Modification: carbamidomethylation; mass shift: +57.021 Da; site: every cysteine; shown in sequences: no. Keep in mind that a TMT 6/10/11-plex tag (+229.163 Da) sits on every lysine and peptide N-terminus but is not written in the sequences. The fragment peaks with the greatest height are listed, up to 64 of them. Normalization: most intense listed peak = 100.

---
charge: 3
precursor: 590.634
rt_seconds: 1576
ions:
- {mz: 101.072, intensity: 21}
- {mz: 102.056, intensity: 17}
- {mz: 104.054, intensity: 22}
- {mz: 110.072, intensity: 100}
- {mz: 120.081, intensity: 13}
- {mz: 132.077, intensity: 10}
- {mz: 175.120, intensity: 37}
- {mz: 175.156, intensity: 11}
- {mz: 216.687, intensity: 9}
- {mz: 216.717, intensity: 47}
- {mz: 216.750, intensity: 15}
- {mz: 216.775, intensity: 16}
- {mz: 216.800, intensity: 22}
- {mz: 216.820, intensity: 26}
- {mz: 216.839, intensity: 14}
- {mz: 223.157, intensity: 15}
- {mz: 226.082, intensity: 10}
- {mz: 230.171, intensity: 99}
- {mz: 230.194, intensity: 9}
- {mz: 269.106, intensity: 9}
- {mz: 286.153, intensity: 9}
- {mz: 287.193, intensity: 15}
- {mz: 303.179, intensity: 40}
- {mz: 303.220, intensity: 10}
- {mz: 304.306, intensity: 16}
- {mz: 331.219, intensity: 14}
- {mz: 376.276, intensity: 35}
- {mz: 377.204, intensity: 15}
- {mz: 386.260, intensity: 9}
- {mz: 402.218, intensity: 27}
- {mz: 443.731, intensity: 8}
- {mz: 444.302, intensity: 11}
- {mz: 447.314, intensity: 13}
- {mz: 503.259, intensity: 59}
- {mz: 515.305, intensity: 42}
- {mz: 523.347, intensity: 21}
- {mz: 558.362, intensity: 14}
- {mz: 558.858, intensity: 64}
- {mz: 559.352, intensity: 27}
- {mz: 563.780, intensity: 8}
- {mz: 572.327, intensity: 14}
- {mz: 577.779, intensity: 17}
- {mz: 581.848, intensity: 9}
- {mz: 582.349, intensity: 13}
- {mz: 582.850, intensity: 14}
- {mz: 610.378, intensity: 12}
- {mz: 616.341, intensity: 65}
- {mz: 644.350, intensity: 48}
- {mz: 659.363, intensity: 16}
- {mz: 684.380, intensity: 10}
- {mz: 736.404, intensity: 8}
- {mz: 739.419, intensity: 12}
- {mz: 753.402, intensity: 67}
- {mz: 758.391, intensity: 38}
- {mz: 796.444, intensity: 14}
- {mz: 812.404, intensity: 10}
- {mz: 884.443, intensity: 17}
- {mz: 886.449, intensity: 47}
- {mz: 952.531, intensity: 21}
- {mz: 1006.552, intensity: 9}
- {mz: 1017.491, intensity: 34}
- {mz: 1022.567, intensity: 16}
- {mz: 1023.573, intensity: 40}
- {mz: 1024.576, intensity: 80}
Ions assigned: y1 +R (175.12), y2 +Q (303.18), y4 +AE (503.26), y5 +I (616.34), y6 +H (753.40), y6(2+) (377.20), y7 +M (884.44), y9(2+) +NQ (563.78), b1 +G (287.19), b2 +D (402.22), b3 +L (515.31), b4 +E (644.35), b5 +N (758.39), b6 +Q (886.45), b7 +M (1017.49), b8(2+) +H (577.78), y2-NH3 (286.15), int(MH) (269.11), imm Q (101.07), imm E (102.06), imm M (104.05), imm H (110.07), intact tag (230.17)
Putative peptide: GDLENQMHIAEQR 99%
Chemical formula: C70[13C]4H121N22[15N]O25S
Calculated monoisotopic mass: 1768.8729 Da
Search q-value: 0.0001
Organism: Rattus norvegicus
Observed mass: 1768.880 Da

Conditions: The sample is from Rattus norvegicus. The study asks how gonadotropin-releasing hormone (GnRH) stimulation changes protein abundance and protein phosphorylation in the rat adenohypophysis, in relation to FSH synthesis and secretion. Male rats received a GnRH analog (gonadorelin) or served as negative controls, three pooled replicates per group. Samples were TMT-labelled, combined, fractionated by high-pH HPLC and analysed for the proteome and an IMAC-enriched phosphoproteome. Recorded for this sample: material: adenohypophysis; multiplexed conditions: negative control and GnRH (gonadorelin) treated. Protease used: trypsin. Data were collected with HCD fragmentation on Q Exactive HF.